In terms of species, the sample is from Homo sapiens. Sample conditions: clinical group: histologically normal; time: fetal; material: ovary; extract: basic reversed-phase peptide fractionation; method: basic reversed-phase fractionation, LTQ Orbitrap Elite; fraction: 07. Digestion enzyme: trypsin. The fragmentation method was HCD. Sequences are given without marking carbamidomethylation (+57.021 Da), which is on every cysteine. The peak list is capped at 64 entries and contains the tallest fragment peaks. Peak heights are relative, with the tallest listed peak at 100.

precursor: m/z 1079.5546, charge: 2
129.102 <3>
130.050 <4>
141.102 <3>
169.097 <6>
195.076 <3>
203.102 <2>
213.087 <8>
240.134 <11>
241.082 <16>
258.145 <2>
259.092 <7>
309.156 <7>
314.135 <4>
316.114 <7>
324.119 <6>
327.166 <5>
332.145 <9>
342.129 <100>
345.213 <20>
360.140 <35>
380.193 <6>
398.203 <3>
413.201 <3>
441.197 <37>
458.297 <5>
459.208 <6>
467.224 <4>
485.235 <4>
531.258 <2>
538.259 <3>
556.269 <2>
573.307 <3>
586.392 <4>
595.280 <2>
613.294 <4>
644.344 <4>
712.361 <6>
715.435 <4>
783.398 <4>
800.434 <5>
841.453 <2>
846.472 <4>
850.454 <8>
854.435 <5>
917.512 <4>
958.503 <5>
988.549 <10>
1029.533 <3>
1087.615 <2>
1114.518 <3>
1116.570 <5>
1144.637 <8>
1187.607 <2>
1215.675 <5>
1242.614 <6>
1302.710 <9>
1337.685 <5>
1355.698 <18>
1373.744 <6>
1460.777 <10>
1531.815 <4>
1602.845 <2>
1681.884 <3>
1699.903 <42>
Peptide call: (+42.01)-SETVPAASASAGVAAMEKLPTK
How sure: 99%
Elemental formula: C92H156N24O33S
Calculated monoisotopic mass: 2157.0987 Da
Mass error: -1.9 ppm
Backbone bonds with an ion: 19 of 21
Observed mass: 2157.095 Da
Labelled peaks: y3 at 345.213; y4 at 458.297; y5 at 586.392; y6 at 715.435; y7 at 846.472; y8 at 917.512; y9 at 988.549; y10 at 1087.615; y11 at 1144.637; y12 at 1215.675; y13 at 1302.710; y14 at 1373.744; y15 at 1460.777; y16 at 1531.815; y17 at 1602.845; y18 at 1699.903; y18^2 at 850.454; b1 at 130.050; b2 at 259.092; b3 at 360.140; b4 at 459.208; y1-18 at 129.102; y18-18 at 1681.884; y18-18^2 at 841.453; b2-18 at 241.082; b3-18 at 342.129; b4-18 at 441.197; a3 at 332.145; internal PA-28 at 141.102; internal PA at 169.097; internal PAA at 240.134; internal EK at 258.145; internal PAAS at 327.166; internal PAASA at 398.203; internal PAASAS at 485.235